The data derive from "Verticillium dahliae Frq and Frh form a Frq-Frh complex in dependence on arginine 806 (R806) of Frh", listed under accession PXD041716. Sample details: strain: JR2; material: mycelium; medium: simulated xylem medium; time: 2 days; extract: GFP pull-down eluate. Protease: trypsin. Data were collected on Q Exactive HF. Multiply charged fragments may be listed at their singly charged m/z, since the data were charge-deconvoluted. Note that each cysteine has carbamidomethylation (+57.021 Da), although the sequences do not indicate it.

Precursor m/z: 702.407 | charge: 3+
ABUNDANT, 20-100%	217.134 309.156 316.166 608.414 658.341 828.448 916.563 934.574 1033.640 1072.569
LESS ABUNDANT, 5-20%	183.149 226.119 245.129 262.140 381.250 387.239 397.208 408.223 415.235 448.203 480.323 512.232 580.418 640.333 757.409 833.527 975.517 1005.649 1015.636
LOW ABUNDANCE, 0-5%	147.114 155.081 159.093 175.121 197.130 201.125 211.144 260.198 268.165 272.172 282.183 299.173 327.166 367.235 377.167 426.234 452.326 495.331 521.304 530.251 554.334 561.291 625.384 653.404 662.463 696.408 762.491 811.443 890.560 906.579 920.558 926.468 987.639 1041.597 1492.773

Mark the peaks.
147.114 (y1) | 155.081 (internal GP) | 197.130 (internal VP) | 201.125 (internal TV) | 211.144 (b2-NH3) | 217.134 (internal PF-CO) | 226.119 (internal PGA) | 245.129 (internal PF) | 262.140 (y2) | 268.165 (b3-NH3) | 282.183 (internal PLA) | 316.166 (internal PFA) | 327.166 (internal PGAT) | 367.235 (internal VGPI) | 377.167 (y3) | 381.250 (internal GPII) | 397.208 (internal PLAD) | 415.235 (internal VPFA) | 426.234 (internal PGATV) | 448.203 (y4) | 495.331 (b5) | 512.232 (internal PLADD) | 561.291 (y5) | 580.418 (a6) | 608.414 (b6) | 640.333 (y6-H2O) | 658.341 (y6) | 696.408 (precursor-H2O+++) | 757.409 (y7) | 762.491 (b8) | 828.448 (y8) | 833.527 (b9) | 906.579 (a10) | 916.563 (b10-H2O) | 934.574 (b10) | 975.517 (y9) | 1005.649 (a11) | 1015.636 (b11-H2O) | 1033.640 (b11) | 1072.569 (y10)

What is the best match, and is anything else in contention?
{"KVGPIIPGATVPFAVPLADDK": "99%"}